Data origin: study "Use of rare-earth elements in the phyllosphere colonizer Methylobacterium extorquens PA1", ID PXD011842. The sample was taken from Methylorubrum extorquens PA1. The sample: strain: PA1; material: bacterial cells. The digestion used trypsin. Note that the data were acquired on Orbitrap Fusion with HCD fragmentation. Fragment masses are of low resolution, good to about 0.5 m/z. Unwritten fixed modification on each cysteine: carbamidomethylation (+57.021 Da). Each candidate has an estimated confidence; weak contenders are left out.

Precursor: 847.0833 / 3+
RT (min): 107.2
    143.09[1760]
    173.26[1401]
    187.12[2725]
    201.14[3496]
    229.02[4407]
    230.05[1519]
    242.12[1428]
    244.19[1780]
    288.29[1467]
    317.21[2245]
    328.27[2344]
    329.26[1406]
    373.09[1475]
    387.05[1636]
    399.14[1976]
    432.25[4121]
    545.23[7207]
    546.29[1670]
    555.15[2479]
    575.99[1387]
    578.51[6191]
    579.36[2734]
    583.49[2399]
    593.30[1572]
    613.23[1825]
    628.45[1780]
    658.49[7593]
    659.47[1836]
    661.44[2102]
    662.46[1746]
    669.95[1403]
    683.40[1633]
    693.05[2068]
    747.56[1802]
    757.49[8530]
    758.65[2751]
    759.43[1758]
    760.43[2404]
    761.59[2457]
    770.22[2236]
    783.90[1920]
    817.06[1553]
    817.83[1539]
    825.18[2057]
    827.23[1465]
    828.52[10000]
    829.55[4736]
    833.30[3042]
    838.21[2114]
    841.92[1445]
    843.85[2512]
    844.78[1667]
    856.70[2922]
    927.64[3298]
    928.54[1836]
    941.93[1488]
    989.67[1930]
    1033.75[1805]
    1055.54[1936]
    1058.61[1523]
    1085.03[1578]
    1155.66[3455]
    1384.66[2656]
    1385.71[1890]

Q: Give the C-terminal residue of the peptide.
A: Residue: arginine (R).

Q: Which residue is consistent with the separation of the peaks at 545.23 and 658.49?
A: A gap of 113.26 fits leucine or isoleucine (L/I), residue mass 113.08.

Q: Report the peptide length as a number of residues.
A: 24 residues.

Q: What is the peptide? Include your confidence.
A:
1. DAGEPFAHMVEAEPMVAVLLDAAR (prob. 99%)

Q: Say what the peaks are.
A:
m/z 187.12: b2
m/z 244.19: b3
m/z 317.21: y3
m/z 373.09: b4
m/z 432.25: y4
m/z 545.23: y5
m/z 546.29: y5 iso1
m/z 578.51: y11^2
m/z 628.45: b12^2
m/z 658.49: y6
m/z 659.47: y6 iso1
m/z 693.05: b13^2
m/z 757.49: y7
m/z 758.65: y7 iso1
m/z 828.52: y8
m/z 829.55: y8 iso1
m/z 856.70: b16^2
m/z 927.64: y9
m/z 928.54: y9 iso1
m/z 1055.54: b10
m/z 1058.61: y10
m/z 1155.66: y11
m/z 1384.66: b13
m/z 1385.71: b13 iso1

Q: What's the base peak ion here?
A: Identity of m/z 828.52: y8 - the last 8 residues (AVLLDAAR), charge 1+.